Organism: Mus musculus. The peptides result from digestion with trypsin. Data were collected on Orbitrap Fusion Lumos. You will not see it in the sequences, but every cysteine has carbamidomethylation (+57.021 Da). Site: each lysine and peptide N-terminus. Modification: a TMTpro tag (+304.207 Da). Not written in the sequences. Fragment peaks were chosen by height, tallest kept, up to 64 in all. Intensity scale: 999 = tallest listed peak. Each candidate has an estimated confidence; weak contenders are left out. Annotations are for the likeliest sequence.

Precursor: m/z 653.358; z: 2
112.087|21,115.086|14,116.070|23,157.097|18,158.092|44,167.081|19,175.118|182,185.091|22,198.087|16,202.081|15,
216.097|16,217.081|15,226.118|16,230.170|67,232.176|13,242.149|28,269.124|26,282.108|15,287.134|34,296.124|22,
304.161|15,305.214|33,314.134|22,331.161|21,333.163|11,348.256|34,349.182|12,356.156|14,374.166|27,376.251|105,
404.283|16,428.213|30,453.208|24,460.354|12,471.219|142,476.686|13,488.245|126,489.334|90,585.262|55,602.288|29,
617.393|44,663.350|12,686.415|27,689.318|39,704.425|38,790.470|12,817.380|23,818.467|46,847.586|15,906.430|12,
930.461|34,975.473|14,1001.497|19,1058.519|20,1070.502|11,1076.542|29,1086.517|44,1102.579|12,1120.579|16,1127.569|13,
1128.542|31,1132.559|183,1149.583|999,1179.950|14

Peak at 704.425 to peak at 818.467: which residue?
Peak-to-peak difference 114.042; matches asparagine (N), residue mass 114.043.

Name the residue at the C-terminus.
That is arginine (R).

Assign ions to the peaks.
175.118 (y1), 304.161 (y2), 488.245 (y4), 602.288 (y5), 689.318 (y6), 817.380 (y7), 930.461 (y8), 376.251 (b1), 489.334 (b2), 617.393 (b3), 704.425 (b4), 818.467 (b5), 158.092 (y1-NH3), 287.134 (y2-NH3), 374.166 (y3-NH3), 471.219 (y4-NH3), 585.262 (y5-NH3), 686.415 (b4-H2O), 348.256 (a1), 790.470 (a5), 296.124 (internal PSE-H2O), 314.134 (internal PSE), 112.087 (R-NH3 immonium), 305.214 (tag ion)

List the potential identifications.
ALQSNPSER (prob. 99%)

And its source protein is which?
Tumor-associated glycoprotein E4 (Pvr, Q60977), residues 385 to 393.

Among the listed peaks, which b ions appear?
b1, b2, b3, b4 and b5.

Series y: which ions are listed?
y1, y2, y4, y5, y6, y7 and y8.